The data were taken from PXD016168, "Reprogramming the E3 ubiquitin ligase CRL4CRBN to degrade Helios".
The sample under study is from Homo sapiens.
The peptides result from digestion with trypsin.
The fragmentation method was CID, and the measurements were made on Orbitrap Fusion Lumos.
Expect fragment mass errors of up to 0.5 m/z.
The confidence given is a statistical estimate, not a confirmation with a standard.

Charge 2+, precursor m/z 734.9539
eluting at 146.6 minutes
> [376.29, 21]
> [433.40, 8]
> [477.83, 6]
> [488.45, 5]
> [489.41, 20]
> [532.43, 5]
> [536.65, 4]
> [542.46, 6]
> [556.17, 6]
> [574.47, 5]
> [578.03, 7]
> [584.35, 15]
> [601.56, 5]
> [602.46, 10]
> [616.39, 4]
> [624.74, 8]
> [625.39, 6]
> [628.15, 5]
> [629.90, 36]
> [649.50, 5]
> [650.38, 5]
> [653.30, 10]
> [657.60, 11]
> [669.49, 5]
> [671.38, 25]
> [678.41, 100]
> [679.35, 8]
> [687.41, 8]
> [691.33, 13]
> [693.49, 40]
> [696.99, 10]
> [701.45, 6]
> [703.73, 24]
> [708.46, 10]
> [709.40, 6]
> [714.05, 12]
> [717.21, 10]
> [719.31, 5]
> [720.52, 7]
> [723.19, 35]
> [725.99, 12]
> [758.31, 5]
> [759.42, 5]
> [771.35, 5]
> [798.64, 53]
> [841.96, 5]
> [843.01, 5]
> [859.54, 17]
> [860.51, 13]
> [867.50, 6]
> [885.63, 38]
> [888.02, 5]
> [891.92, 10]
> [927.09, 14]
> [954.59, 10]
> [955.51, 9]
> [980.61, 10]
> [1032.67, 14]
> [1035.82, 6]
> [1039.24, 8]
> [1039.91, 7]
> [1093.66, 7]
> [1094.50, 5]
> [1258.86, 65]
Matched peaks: [(376.29, "y1"), (489.41, "y2"), (584.35, "b5"), (602.46, "y3"), (629.90, "y9 2+"), (653.30, "b6-H2O"), (671.38, "b6"), (678.41, "y10 2+"), (701.45, "y4"), (725.99, "parent-H2O 2+"), (798.64, "y5"), (867.50, "b8"), (885.63, "y6"), (980.61, "b9"), (1032.67, "y7"), (1093.66, "b10"), (1094.50, "b10 13C"), (1258.86, "y9")]
Leading candidate: LPPEFSPVIIK(tmt)
Match confidence: 99%
Elemental formula: C69[13C]4H118N13[15N]O17; Calculated monoisotopic mass: 1467.8904 Da; Explained intensity: 52%; Backbone bonds with an ion: 9 of 10; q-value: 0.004; Residues the ladder does not order: P3-E4